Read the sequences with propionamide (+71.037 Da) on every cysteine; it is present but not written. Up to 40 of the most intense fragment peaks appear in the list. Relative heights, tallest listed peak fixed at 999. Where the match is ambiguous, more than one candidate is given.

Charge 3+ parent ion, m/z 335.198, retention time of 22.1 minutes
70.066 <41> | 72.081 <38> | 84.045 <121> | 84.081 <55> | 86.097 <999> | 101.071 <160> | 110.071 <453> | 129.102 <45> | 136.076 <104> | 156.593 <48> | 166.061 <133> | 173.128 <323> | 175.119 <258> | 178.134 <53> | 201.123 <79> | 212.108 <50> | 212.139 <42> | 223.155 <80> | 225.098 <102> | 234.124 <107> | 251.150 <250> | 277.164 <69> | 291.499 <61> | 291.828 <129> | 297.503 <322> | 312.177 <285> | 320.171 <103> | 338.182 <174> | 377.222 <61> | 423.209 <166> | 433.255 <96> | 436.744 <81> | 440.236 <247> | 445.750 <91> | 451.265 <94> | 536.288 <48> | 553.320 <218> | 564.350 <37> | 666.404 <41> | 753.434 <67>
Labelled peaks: 175.119 = y1 | 440.236 = y3 | 553.320 = y4 | 277.164 = y4^2 | 666.404 = y5 | 225.098 = b2 | 338.182 = b3 | 451.265 = b4 | 564.350 = b5 | 423.209 = y3-NH3 | 212.108 = y3-NH3^2 | 536.288 = y4-NH3 | 320.171 = b3-H2O | 433.255 = b4-H2O | 223.155 = int(HL-CO) | 251.150 = int(HL) | 84.045 = imm. Q-NH3 | 86.097 = imm. L/I | 101.071 = imm. Q | 110.071 = imm. H
Suggested sequence: SHLLIHQR [very weak, 30%]; or SHLIIHQR [very weak, 30%]; or SHLILHQR [very weak, 30%]

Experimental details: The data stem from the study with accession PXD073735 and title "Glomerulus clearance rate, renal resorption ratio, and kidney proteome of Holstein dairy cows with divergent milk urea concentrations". The material is from Bos taurus. Sample conditions: strain: German Holstein; material: kidney cortex and medulla; medium: total mixed ration, 15% crude protein. The digesting enzyme was trypsin. Acquired on Q Exactive HF.